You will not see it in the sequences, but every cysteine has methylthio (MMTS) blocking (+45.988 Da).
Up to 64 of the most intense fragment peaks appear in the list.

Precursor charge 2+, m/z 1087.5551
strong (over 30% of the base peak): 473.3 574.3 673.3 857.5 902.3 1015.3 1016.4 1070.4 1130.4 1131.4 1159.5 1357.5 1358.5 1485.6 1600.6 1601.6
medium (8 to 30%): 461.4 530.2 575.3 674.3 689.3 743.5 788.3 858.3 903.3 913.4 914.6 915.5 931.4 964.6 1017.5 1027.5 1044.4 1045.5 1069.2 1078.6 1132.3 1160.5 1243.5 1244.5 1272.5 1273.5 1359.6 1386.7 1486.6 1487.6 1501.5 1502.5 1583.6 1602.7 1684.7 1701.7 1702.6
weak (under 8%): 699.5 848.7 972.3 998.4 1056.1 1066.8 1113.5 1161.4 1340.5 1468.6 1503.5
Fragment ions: {"473.3": "y4", "673.3": "y6 +VT", "788.3": "y7 +D", "902.3": "y8 +N", "1015.3": "y9 +I", "1130.4": "y10 +D", "1243.5": "y11 +I", "1357.5": "y12 +N", "1485.6": "y13 +K", "743.5": "y13 2+", "1600.6": "y14 +D", "857.5": "y15 2+ +I", "964.6": "y17 2+ +VD", "689.3": "b6", "931.4": "b8 +KN", "1044.4": "b9 +I", "1159.5": "b10 +D", "1272.5": "b11 +I", "1386.7": "b12 +N", "1501.5": "b13 +D", "1701.7": "b15 +VT", "998.4": "y9-NH3", "1113.5": "y10-NH3", "1340.5": "y12-NH3", "1468.6": "y13-NH3", "913.4": "b8-H2O", "1027.5": "b9-NH3", "1684.7": "b15-NH3", "574.3": "b5 or y5", "1583.6": "b14-NH3 or y14-NH3", "1078.6": "prec-H2O 2+", "674.3": "y6 isotope", "1016.4": "y9 isotope", "1045.5": "b9 isotope", "1131.4": "y10 isotope", "1160.5": "b10 isotope", "1244.5": "y11 isotope", "1273.5": "b11 isotope", "1358.5": "y12 isotope", "1486.6": "y13 isotope", "1502.5": "b13 isotope", "1601.6": "y14 isotope", "1702.6": "b15 isotope"}
Potential peptides:
1. FVVDIDKNIDINDVTPNSR, probability 99%
Mods: none
Precursor error: -2.7 ppm
Intensity explained: 83%
From protein: 26S proteasome regulatory subunit 8 (BEMITA_LOCUS5737, A0A9P0F3H5)
Residues: 95-113

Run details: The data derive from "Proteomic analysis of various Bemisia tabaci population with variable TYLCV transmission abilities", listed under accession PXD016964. The sample was sourced from Bemisia tabaci. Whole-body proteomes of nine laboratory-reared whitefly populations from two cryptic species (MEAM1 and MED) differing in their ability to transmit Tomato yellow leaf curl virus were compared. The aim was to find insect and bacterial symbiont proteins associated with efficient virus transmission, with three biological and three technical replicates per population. The sample: material: whole adult insects; medium: cotton seedlings. Enzyme: trypsin. Spectra were acquired on LTQ Orbitrap Velos. Fragments were measured at unit resolution, so match them within 0.5 m/z.